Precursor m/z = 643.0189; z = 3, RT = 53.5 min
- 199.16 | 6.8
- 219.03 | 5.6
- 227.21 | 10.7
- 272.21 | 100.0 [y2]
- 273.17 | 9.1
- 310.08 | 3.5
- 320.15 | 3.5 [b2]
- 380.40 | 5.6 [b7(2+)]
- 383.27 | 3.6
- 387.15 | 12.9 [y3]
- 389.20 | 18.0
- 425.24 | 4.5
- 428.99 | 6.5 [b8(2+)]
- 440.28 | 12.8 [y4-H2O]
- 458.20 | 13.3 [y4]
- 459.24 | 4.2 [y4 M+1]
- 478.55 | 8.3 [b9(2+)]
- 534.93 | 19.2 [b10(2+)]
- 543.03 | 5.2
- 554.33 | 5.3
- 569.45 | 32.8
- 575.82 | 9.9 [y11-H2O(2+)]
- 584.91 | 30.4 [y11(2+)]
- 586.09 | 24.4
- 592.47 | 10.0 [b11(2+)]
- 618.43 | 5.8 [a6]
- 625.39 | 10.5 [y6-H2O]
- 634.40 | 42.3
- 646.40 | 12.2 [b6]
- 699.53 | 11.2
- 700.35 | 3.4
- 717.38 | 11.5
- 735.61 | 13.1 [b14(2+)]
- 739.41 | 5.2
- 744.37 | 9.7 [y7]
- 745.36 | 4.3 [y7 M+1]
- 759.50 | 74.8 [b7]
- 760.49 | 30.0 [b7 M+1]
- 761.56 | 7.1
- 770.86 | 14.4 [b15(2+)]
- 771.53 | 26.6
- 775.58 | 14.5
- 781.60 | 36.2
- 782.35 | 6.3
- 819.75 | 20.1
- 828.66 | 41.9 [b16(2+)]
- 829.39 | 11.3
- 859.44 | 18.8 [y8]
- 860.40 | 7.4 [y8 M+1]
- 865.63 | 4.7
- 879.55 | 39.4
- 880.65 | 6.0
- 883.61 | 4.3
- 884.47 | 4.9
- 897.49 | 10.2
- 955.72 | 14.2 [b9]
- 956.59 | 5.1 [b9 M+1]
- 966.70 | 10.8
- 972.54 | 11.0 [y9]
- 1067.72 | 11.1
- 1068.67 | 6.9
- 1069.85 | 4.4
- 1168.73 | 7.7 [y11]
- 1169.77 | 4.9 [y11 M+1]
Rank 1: RYGIGVIPVIDTGQADPR
Certainty: 99%
Competing matches: nothing close
Precursor error: +1.3 ppm
Bond coverage: 10 of 17
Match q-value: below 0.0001
Species: Cutibacterium granulosum
Observed mass: 1926.035 Da

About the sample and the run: The sample was obtained from Cutibacterium granulosum DSM 20700. Cleavage enzyme: trypsin. These are CID spectra acquired on Orbitrap Fusion Lumos. Fragment tolerance: 0.5 m/z.